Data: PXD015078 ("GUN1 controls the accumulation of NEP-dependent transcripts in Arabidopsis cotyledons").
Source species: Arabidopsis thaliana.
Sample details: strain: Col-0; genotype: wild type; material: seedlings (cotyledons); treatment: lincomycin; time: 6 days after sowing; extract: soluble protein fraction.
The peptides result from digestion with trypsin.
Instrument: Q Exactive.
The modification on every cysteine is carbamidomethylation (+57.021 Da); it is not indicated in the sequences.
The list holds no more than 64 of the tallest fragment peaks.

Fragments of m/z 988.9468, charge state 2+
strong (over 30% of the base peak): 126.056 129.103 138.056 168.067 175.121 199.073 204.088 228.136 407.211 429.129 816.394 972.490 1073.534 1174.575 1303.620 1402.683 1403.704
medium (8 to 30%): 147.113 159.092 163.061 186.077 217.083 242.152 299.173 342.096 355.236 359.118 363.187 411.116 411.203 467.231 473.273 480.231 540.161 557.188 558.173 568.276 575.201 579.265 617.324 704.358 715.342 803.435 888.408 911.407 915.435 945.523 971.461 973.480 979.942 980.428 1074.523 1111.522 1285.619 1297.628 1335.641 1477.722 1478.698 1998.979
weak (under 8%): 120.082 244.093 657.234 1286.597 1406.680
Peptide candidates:
1. QDDSEVETTGVTFTYER (prob. 0.99)
Formula: C83H125N21O35
Precursor error: +7.3 ppm
Precursor neutral mass: 1975.879 Da
Assigned peaks: 120.08 immonium F | 175.12 y1 | 199.07 internal SE-18 | 217.08 internal SE | 244.09 b2 | 342.10 b3-17 | 359.12 b3 | 429.13 b4-17 | 467.23 y3 | 557.19 b5-18 | 558.17 b5-17 | 568.28 y4 | 575.20 b5 | 657.23 b6-17 | 715.34 y5 | 816.39 y6 | 972.49 y8 | 979.94 p-18(2+) | 980.43 p-17(2+) | 1073.53 y9 | 1174.58 y10 | 1285.62 y11-18 | 1286.60 y11-17 | 1303.62 y11 | 1402.68 y12